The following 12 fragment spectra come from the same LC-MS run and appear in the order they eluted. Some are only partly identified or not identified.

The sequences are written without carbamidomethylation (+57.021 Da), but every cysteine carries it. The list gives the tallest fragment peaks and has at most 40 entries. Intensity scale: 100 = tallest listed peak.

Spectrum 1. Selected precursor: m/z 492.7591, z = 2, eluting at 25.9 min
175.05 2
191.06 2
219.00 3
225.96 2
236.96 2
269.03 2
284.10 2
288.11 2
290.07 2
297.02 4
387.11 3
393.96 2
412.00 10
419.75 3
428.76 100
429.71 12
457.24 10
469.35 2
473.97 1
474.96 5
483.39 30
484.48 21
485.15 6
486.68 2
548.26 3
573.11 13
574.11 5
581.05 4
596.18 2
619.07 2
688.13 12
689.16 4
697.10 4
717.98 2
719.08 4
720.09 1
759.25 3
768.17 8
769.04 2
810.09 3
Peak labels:
y2: 288.11
y3: 387.11
y5: 573.11
y6: 688.13
y7: 759.25
y8++: 428.76
y9++: 457.24
b3: 225.96
b4: 297.02
b5: 412.00
b8: 697.10
b9: 810.09
b5-H2O: 393.96
b7-NH3: 581.05
a4: 269.03
parent-H2O++: 483.39
y5 13C: 574.11
y6 13C: 689.16
Hits:
1. AGPADGEVIR (confident, 99%)

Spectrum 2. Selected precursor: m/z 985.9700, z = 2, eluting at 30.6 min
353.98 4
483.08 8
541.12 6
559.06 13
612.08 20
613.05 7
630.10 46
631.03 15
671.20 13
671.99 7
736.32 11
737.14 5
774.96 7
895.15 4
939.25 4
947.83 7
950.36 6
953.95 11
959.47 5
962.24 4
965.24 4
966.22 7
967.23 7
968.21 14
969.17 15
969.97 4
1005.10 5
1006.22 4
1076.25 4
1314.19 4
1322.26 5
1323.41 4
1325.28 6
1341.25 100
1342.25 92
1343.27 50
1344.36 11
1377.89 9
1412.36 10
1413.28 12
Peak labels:
y9: 774.96
y11: 1005.10
y12: 1076.25
y15: 1341.25
y15++: 671.20
y16: 1412.36
y21++: 950.36
b6: 559.06
b7: 630.10
b10: 895.15
b11: 966.22
b6-H2O: 541.12
b7-H2O: 612.08
b7-H2O 13C: 613.05
b7 13C: 631.03
y11 13C: 1006.22
y15 13C: 1342.25
Hits:
1. AAEESAAPPAATEGEASAAAAK (probable, 90%)

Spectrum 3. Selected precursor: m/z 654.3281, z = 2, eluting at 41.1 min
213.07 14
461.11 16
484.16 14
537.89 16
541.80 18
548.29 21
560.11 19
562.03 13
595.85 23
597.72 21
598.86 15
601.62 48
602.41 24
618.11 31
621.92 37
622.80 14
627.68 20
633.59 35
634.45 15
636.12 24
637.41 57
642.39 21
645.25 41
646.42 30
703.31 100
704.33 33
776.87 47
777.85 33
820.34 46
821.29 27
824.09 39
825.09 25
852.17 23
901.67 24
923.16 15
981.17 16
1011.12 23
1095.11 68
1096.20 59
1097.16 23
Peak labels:
y7: 824.09
y10++: 548.29
y11++: 597.72
b2: 213.07
b5: 484.16
parent-H2O++: 645.25
y7 13C: 825.09
Hits:
1. LVGDVDFQEASK (confident, 99%)

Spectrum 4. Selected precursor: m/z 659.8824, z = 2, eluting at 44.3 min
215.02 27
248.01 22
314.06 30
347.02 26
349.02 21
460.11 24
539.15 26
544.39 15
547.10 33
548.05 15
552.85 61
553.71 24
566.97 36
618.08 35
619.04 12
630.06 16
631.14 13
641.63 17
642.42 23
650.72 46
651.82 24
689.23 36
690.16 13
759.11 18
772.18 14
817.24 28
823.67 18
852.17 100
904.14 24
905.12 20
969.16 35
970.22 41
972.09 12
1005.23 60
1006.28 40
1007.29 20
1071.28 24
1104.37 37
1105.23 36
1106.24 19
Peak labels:
y2: 248.01
y3: 347.02
y4: 460.11
y5: 547.10
y6: 618.08
y7: 689.23
y8: 817.24
y9: 904.14
y10: 1005.23
y11: 1104.37
y11++: 552.85
b2: 215.02
b3: 314.06
b6: 630.06
b8: 772.18
b10: 972.09
b11: 1071.28
parent-H2O++: 650.72
y5 13C: 548.05
y6 13C: 619.04
y7 13C: 690.16
y10 13C: 1006.28
Hits:
1. TLVTSQAASLVTK (confident, 99%)

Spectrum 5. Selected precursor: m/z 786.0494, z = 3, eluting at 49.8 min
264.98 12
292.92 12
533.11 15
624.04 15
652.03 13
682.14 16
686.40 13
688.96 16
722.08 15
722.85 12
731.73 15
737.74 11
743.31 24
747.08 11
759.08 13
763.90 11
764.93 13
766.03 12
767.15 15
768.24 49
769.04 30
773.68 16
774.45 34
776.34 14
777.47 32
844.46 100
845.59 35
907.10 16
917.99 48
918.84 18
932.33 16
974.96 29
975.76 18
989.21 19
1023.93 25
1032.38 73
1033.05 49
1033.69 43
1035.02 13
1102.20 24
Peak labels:
y13++: 686.40
y14++: 743.31
y16++: 844.46
y17++: 917.99
y19+++: 688.96
b2: 292.92
a2: 264.98
y18++ or b18-H2O++: 974.96
y19++ or b19-H2O++: 1032.38
Hits:
1. YEDNFDSNSNVVVAITPTDKK (probable, 90%)

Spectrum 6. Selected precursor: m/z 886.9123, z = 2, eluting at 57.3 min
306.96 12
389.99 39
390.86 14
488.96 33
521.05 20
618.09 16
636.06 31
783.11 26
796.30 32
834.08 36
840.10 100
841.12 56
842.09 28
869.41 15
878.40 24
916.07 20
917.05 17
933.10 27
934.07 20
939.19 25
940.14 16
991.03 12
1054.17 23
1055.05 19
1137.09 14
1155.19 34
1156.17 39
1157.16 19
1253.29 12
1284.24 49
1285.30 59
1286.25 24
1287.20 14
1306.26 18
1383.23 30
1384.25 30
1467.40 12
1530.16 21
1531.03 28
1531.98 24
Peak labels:
y2: 306.96
y4: 521.05
y5: 636.06
y6: 783.11
y7: 840.10
y8: 939.19
y9: 1054.17
y10: 1155.19
y11: 1284.24
b3: 389.99
b4: 488.96
b5: 618.09
b7: 834.08
b8: 933.10
b8-NH3: 916.07
parent-NH3++: 878.40
b3 13C: 390.86
y7 13C: 841.12
b8 13C: 934.07
y8 13C: 940.14
y9 13C: 1055.05
Hits:
1. NQFVETDVGFDTICK (confident, 99%)

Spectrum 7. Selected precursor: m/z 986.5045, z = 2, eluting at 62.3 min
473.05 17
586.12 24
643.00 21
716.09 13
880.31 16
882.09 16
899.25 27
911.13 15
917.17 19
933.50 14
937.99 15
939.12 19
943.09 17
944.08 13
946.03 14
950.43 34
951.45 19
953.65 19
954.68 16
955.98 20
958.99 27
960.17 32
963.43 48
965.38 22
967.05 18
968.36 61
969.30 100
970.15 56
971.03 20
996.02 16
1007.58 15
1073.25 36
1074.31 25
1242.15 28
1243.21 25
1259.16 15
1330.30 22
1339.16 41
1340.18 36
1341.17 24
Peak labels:
y3: 473.05
y4: 586.12
y8: 1073.25
y15++: 880.31
b6: 643.00
b9: 899.25
b9-NH3: 882.09
y8 13C: 1074.31
Hits:
1. LVCAQAANANPLYLYYK (probable, 90%)

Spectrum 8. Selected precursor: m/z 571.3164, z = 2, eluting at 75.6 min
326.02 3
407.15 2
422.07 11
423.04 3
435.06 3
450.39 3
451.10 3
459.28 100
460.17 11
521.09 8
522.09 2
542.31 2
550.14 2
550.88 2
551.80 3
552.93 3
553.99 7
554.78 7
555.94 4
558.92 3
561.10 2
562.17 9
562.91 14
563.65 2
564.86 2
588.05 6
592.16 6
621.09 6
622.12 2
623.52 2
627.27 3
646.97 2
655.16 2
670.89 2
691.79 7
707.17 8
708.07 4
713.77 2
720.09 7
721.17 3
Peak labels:
y3: 422.07
y4: 521.09
y5: 592.16
y6: 707.17
y8++: 459.28
b4: 435.06
b5: 550.14
b6: 621.09
a4: 407.15
parent-H2O++: 562.17
parent-NH3++: 562.91
y3 13C: 423.04
b6 13C: 622.12
y6 13C: 708.07
Hits:
1. [-17.0265]-QIPIDAVFQK (probable, 95%)

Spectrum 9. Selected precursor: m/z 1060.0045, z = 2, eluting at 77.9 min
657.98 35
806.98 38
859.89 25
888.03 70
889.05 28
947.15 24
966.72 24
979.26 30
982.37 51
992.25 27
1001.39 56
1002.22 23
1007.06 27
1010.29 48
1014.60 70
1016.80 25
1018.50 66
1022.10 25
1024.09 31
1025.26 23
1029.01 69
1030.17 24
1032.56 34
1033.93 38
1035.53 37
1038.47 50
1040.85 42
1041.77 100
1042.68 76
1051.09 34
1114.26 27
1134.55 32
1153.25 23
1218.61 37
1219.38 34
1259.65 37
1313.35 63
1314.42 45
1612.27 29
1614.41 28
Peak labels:
y7: 888.03
y8: 1001.39
y9: 1114.26
y11: 1313.35
y14++: 806.98
b6-NH3: 657.98
b8-NH3: 859.89
parent-H2O++: 1051.09
y7 13C: 889.05
y8 13C: 1002.22
y11 13C: 1314.42
Hits:
1. QMSCPAMAQLLSNTLYYK (probable, 90%)

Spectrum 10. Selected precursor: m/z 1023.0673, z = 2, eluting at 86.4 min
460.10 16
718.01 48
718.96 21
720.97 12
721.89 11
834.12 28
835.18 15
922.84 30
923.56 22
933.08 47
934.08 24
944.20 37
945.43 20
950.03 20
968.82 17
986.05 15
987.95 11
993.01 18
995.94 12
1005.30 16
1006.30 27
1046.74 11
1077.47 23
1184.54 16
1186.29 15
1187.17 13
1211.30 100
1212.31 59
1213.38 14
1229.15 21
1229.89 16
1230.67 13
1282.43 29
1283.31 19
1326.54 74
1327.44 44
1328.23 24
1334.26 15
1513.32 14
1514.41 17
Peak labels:
y9: 944.20
y12: 1211.30
y13: 1282.43
b8: 834.12
b8 13C: 835.18
y12 13C: 1212.31
y13 13C: 1283.31
Hits:
1. LYAAICAAPAVALGSWGLLK (possible, 60%)

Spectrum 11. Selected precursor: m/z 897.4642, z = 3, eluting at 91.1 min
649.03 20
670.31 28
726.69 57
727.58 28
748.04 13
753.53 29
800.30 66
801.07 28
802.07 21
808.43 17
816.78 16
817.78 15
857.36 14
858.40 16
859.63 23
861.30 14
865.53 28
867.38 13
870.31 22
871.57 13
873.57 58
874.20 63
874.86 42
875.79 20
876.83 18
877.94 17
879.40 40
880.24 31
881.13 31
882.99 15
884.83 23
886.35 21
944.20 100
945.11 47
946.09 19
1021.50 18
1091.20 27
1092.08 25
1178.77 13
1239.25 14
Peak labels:
y5: 649.03
y6: 748.04
y8: 944.20
b8: 867.38
b12++: 670.31
b13++: 726.69
b14++: 800.30
b15++: 874.20
b18++: 1021.50
b21++: 1178.77
y9 or y18++: 1091.20
y8 13C: 945.11
Hits:
1. LANLPDKDIVEMIFFPVVNEACR (probable, 90%)

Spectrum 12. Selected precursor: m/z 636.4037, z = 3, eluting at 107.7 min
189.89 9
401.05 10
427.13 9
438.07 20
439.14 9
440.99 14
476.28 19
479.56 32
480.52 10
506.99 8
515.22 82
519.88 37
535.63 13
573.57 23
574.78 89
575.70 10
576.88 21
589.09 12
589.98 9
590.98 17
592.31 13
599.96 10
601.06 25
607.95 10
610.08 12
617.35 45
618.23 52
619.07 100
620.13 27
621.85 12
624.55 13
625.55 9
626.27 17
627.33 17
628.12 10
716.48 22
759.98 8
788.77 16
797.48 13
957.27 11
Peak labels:
y4: 476.28
y9++: 479.56
y15++: 797.48
b14++: 716.48
b15++: 759.98
b10-H2O++: 515.22
Hits:
1. ISIPLILSLPATVLSLTR (probable, 90%)

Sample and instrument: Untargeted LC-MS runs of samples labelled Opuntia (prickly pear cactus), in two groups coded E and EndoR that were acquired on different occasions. The digestion used trypsin. The fragmentation method was CID. Fragment masses are of low resolution, good to about 0.5 m/z.